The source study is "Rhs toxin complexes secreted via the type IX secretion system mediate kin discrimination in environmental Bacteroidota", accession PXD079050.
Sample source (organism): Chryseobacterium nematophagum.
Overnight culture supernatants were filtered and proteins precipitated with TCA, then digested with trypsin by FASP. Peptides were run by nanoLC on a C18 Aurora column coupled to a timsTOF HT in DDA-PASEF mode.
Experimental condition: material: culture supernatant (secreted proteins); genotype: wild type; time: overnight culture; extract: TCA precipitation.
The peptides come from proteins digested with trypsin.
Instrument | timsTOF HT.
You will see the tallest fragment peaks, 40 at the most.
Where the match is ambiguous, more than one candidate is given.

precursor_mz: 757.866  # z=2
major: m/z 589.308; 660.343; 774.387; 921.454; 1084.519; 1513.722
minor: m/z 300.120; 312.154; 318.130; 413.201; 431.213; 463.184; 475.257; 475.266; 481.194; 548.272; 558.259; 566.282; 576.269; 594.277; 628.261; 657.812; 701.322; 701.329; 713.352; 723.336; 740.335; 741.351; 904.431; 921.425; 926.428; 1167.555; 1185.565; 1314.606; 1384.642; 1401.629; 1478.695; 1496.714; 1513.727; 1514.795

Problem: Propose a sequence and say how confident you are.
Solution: LSETYFNANSAAAR
P(correct): 99%

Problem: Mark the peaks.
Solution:
  300.120 int. SET-18
  312.154 b3-18
  318.130 int. SET
  413.201 b4-18
  431.213 b4
  475.266 y5
  481.194 int. SETY
  566.282 a5
  576.269 b5-18
  589.308 y6
  594.277 b5
  657.812 y12^2
  660.343 y7
  701.322 y13^2
  713.352 a6
  723.336 b6-18
  741.351 b6
  774.387 y8
  904.431 y9-17
  921.454 y9
  926.428 b8
  1084.519 y10
  1167.555 y11-18
  1185.565 y11
  1314.606 y12
  1401.629 y13

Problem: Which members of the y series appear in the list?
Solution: y5, y6, y7, y8, y9, y10, y11, y12 and y13.

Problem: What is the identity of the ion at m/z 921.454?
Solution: m/z 921.454: y9, the last 9 residues (FNANSAAAR), charge 1+.

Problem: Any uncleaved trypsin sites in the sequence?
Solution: None.